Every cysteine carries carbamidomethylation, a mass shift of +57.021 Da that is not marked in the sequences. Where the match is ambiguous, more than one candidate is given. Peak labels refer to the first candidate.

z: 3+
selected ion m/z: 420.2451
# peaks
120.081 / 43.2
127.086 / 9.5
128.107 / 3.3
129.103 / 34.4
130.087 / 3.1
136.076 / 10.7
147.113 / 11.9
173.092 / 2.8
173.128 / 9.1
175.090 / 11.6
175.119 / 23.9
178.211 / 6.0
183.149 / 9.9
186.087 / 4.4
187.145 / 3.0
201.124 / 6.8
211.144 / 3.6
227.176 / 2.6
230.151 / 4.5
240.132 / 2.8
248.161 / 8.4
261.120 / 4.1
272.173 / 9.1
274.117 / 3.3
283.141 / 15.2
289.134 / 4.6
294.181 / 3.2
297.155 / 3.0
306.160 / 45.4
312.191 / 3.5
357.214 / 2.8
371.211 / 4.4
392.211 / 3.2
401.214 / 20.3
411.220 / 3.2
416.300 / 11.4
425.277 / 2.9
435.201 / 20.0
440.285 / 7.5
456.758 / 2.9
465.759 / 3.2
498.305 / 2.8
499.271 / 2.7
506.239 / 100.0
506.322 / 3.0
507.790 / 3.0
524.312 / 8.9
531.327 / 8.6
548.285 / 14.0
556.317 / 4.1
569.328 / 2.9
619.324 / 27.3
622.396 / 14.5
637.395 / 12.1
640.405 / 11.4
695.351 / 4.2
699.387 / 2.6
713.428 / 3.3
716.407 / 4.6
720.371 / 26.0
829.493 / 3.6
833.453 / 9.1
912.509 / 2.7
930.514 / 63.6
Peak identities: {"173.13": "a2", "175.12": "y1", "183.15": "int(PL-CO)", "201.12": "b2", "211.14": "int(PL)", "230.15": "int(TK)", "289.13": "y2-NH3", "306.16": "y2", "312.19": "b3-NH3", "425.28": "int(PLTI)", "435.20": "y3", "440.29": "int(TKPL)", "456.76": "y8-H2O 2+", "465.76": "y8 2+", "506.24": "y4", "619.32": "y5", "622.40": "b6-H2O", "640.41": "b6", "720.37": "y6", "833.45": "y7", "930.51": "y8"}
Candidate: VTKPLTIAEMR
Match probability: 99%
Mods: none | Chemical formula: C55H99N15O16S | Precursor error: +1.6 ppm | Matched intensity: 55% | Bonds covered: 9 of 10 | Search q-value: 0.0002

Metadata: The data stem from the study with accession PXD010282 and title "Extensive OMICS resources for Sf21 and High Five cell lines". Organisms in this study: Spodoptera frugiperda and Trichoplusia ni. Conditions of this sample: strain: High Five; material: cells; extract: tryptic peptides, high pH reversed-phase prefractionated; method: MaxQuant Andromeda peak list, HCD FTMS. enzyme=trypsin. Processing: isotope clusters collapsed and converted to charge 1; other peaks left as measured.